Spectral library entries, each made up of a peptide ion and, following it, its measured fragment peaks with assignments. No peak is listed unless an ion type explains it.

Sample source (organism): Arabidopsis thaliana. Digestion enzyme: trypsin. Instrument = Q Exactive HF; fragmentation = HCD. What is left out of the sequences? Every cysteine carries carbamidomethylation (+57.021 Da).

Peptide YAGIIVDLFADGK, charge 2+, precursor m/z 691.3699
120.081 62 immonium F
129.102 36 y1-H2O
136.076 100 immonium Y
204.135 10 y2
207.113 62 a2
235.108 55 b2
242.150 11 internal AGI
292.129 84 b3
355.234 12 internal AGII
377.219 48 a4
390.197 14 y4
405.217 12 b4
537.265 11 y5
650.355 11 y6
765.376 22 y7
864.445 47 y8
977.531 75 y9
1147.644 16 y11
Confidence in the match: 99%

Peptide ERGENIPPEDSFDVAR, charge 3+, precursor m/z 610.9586
120.081 10 immonium F
175.119 10 y1
195.113 4 internal PP
286.148 2 b2
324.156 4 internal PPE
341.665 3 b6-NH3²⁺
345.223 17 y3
439.180 4 internal PPED
460.253 4 y4
472.215 4 b4
518.240 25 y9²⁺
557.767 3 y10-H2O²⁺
566.766 100 y10²⁺
586.259 61 b5
607.315 4 y5
671.347 68 a6
681.331 4 b6-H2O
694.350 12 y6
699.342 87 b6
809.381 16 y7
938.424 13 y8
1035.471 52 y9
1132.527 20 y10
Confidence in the match: 99%

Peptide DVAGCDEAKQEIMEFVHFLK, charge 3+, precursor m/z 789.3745
120.081 15 immonium F
129.103 6 y1-H2O
133.043 3 immonium C(cam)
147.112 7 y1
187.108 100 a2
215.103 58 b2
260.197 4 y2
286.139 8 b3
407.269 4 y3
517.271 6 y8-NH3²⁺
544.320 13 y4
919.506 6 y7
1040.984 13 y17²⁺
1050.542 24 y8
1076.513 18 y18²⁺
1163.618 7 y9
1203.475 6 b11
1292.668 4 y10
1420.746 4 y11
Confidence in the match: 99%

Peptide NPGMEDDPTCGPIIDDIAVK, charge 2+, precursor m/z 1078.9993
129.102 24 y1-H2O
147.113 66 y1
201.123 40 internal ID-CO
212.104 37 b2
229.118 36 internal ID
246.183 24 y2
269.125 39 b3
317.219 31 y3
383.139 16 b4-NH3
400.165 19 b4
430.308 17 y4
512.187 16 b5-NH3
645.219 24 internal PGMEDD
660.354 30 y6
759.265 70 b7
1021.963 23 y19²⁺
1040.591 34 y10
1398.732 100 y13
Confidence in the match: 99%